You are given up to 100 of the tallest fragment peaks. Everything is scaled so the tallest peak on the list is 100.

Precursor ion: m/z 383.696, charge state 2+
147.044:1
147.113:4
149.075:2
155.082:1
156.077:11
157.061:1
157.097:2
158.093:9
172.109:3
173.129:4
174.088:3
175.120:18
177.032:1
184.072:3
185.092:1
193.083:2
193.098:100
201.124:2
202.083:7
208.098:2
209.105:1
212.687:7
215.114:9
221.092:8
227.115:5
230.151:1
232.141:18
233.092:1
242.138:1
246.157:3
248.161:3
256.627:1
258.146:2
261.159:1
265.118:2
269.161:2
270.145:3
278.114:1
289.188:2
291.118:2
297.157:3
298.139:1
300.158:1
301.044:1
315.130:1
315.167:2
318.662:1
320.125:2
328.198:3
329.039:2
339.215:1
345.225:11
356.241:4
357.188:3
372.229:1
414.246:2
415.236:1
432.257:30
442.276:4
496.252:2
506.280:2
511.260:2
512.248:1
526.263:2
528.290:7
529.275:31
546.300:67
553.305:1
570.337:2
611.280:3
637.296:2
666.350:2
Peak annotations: 158.093 (y1-NH3+), 173.129 (int SI-CO), 174.088 (int NS-CO), 175.120 (y1+), 184.072 (int NS-H2O), 193.098 (a2+), 201.124 (int SI), 202.083 (int NS), 215.114 (y2-NH3+), 221.092 (b2+), 232.141 (y2+), 258.146 (int SIG), 278.114 (int YN), 297.157 (int NSI-H2O), 315.167 (int NSI), 328.198 (y3-NH3+), 345.225 (y3+), 414.246 (y4-H2O+), 432.257 (y4+), 528.290 (y5-H2O+), 529.275 (y5-NH3+), 546.300 (y5+)
Leading candidate: GYNSIGR
Estimated confidence: 0.99
Other possibilities: nothing close
Modified residues: none
Elemental formula: C32H51N11O11
Calculated monoisotopic mass: 765.3770 Da
Intensity explained: 76%
Cleavages seen: 5 of 6
Neutral mass: 765.377 Da

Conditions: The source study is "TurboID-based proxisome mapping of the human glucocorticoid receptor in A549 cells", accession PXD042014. Sample species: Homo sapiens. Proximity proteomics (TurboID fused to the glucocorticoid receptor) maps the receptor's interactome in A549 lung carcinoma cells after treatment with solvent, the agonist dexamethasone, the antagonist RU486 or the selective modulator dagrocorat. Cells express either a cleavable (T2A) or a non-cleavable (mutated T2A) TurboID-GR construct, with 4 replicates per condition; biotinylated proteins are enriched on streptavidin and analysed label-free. Sample conditions: strain: A549; material: cells; extract: streptavidin pull-down of biotinylated proteins. Proteolysis: trypsin. The fragmentation method was HCD, and the measurements were made on Q Exactive HF.